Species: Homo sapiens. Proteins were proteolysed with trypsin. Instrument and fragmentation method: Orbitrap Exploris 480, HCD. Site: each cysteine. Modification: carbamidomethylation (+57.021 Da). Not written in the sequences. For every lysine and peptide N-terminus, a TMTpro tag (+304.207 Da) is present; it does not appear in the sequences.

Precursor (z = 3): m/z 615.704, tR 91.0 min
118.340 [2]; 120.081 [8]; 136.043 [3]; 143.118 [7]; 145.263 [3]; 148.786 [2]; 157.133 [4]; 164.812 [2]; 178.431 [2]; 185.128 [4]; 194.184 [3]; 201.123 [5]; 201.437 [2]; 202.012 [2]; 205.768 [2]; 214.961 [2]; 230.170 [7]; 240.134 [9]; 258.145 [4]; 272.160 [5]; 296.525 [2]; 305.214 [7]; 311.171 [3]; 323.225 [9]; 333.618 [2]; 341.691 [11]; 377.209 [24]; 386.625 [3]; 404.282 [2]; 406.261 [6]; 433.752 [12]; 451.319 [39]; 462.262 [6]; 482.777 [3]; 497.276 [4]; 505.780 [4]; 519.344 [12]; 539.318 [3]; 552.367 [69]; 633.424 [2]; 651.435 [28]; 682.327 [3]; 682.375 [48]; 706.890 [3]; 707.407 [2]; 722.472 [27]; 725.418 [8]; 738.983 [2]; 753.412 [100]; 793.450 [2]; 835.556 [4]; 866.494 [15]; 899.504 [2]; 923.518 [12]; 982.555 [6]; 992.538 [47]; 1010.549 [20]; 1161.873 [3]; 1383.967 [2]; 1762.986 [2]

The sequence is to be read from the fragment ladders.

The precursor ion (m/z 615.704, charge 3+) has a neutral mass of 1844.090 Da.

We read the y series from the C-terminus, starting from water plus a proton (19.018):
y1 451.319: +432.301 = K(+304.21)
y2 552.367: +101.048 = T
y3 651.435: +99.068 = V
y4 722.472: +71.037 = A
y5 835.556: +113.084 = L/I
What is left from the last y ion to MH+: 1009.54 = a gap, left open

b-ion series, N-terminus onward, starting at 1.007 (a proton):
b1 406.261: +405.254 = T with the terminal +304.21
b2 519.344: +113.083 = L/I
b3 682.375: +163.031 = M(+31.99)
b4 753.412: +71.037 = A
b5 866.494: +113.082 = L/I
b6 923.518: +57.024 = G
b7 1010.549: +87.031 = S

The match is TLM(diox)ALGSLAVTK (calculated mass 1844.094 Da). The masses do not tell L from I, so that choice is not read from the ladders.

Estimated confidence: probable
Assignments:
  157.133 int(AL-CO)
  185.128 int(AL)
  201.123 int(SL)
  240.134 int(LGS-H2O)
  258.145 int(LGS)
  272.160 int(SLA)
  305.214 tag ion
  406.261 b(1)
  451.319 y(1)
  519.344 b(2)
  552.367 y(2)
  633.424 y(3)-H2O
  651.435 y(3)
  682.375 b(3)
  722.472 y(4)
  725.418 a(4)
  753.412 b(4)
  835.556 y(5)
  866.494 b(5)
  923.518 b(6)
  982.555 a(7)
  992.538 b(7)-H2O
  1010.549 b(7)